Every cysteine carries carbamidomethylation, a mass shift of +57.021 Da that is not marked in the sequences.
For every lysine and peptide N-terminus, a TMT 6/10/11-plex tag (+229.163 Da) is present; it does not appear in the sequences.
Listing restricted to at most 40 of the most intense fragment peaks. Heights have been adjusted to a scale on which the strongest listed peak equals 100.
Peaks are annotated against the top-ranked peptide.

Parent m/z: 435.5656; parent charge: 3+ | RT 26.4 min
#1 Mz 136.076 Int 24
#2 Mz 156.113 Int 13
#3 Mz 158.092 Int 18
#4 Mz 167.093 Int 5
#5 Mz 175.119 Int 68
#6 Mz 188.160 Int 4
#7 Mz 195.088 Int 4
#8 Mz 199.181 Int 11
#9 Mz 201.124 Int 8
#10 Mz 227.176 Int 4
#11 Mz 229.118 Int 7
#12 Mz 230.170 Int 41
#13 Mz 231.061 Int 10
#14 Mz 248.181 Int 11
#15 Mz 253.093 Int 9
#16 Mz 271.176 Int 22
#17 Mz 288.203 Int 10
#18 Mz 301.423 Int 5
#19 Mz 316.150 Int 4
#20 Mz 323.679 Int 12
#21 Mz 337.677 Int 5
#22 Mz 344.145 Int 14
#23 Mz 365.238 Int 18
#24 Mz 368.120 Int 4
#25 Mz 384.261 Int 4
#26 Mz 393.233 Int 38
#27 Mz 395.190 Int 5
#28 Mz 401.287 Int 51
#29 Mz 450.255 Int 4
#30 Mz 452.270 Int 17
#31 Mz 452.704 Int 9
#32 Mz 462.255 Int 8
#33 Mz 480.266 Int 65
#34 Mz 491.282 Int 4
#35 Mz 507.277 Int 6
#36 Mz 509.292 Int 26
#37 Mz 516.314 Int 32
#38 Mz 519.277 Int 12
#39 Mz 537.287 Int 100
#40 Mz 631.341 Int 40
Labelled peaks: y1 = 175.119; y2 = 288.203; y3 = 401.287; y4 = 516.314; y5 = 631.341; b1 = 393.233; b2 = 480.266; b3 = 537.287; b4^2 = 337.677; b5^2 = 395.190; b6^2 = 452.704; y1-NH3 = 158.092; y2-NH3 = 271.176; y3-NH3 = 384.261; b2-H2O = 462.255; b3-H2O = 519.277; a1 = 365.238; a2 = 452.270; a3 = 509.292; internal-GH-CO = 167.093; internal-GH = 195.088; internal-LI-CO = 199.181; internal-DL-CO = 201.124; internal-LI = 227.176; internal-DL = 229.118; internal-DD = 231.061; internal-HD = 253.093; internal-DDL = 344.145; internal-HDD = 368.120; immonium Y = 136.076; cleaved tag = 230.170
Peptide candidates:
1. YSGHDDLIR - confident
PTMs: only the fixed ones; Monoisotopic mass: 1303.6724 Da; Backbone bonds with an ion: 8 of 8; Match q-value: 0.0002; Protein's organism: Mus musculus

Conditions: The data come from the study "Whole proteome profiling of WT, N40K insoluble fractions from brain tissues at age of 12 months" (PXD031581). The sample originates from Mus musculus. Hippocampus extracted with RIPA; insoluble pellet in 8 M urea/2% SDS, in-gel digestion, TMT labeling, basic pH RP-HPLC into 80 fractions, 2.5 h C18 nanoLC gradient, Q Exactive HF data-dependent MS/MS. Conditions of this sample: run type: fraction series; material: hippocampus; time: 12 months of age; extract: RIPA-insoluble fraction (8 M urea, 2% SDS); tmt mix: wild type and N40K transgenic; fraction: 30. Protease used: trypsin. MS/MS on Q Exactive HF, fragmentation by HCD.